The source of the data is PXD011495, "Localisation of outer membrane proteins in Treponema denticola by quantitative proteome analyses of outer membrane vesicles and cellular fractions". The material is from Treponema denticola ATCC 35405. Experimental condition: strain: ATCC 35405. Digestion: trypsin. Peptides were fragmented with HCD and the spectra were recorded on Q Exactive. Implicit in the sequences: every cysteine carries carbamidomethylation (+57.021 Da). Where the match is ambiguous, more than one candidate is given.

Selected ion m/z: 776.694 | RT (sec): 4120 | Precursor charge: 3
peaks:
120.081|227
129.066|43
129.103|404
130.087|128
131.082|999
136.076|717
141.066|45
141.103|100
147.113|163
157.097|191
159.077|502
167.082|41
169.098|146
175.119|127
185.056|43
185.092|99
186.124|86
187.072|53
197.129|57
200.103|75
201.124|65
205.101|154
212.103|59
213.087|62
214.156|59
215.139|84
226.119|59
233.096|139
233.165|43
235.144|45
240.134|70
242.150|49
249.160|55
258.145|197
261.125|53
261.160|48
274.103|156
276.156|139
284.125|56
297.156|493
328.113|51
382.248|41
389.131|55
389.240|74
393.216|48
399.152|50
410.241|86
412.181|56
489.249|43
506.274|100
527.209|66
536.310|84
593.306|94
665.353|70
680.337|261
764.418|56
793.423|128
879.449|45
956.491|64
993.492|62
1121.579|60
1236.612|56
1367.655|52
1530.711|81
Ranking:
  SADDPAQIYMDKNDVEFIEK (confidence 99%)
PTMs: none
Monoisotopic mass: 2327.0627 Da
Explained intensity: 73%
Source protein: ABC transporter, permease protein, putative (TDE_1850, Q73LL2)
Position in protein: 70-89
Order taken from the database: S1-A2, P5-I8
What each peak is: a2 at 131.082 | immonium Y at 136.076 | b2 at 159.077 | int PAQ at 297.156 | y1-H2O at 129.103 | immonium F at 120.081 | y2-H2O at 258.145 | y1 at 147.113 | b3 at 274.103 | int PA at 169.098 | y2 at 276.156 | y1-NH3 at 130.087 | int PA-CO at 141.103 | int DP-CO at 185.092 | int PAQI at 410.241 | y4 at 536.310 | y12 at 1530.711 | int AQ at 200.103 | y3 at 389.240 | y5 at 665.353 | int DP at 213.087 | y8 at 993.492 | y9 at 1121.579 | int QI-CO at 214.156 | int DPAQ at 412.181 | y10 at 1236.612 | y6 at 764.418 | int DPA at 284.125 | b4 at 389.131 | int AD at 187.072 | y11 at 1367.655 | int DDP at 328.113 | int ADDP at 399.152 | int QI at 242.150 | int FI at 261.160 | b2-H2O at 141.066 | y7 at 879.449 | int FI-CO at 233.165